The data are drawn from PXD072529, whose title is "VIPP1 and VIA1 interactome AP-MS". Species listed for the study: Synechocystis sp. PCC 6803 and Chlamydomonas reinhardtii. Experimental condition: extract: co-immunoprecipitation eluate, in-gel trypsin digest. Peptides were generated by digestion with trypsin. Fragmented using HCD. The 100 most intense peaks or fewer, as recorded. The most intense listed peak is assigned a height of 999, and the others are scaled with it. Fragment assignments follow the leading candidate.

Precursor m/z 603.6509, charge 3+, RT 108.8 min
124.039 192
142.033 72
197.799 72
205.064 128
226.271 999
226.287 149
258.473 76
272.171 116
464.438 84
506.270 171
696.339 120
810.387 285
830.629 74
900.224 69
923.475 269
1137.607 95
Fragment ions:
b(2)	205.064
y(2)	272.171
y(4)	506.270
y(5)	696.339
y(6)	810.387
y(7)	923.475
y(9)	1137.607
Best candidate: GM[Oxidation]LTGPVTILNW[Trp->Kynurenin]SFPR
Confidence in the match: 40%
Lower-ranked matches: nothing close
Neutral mass: 1807.931 Da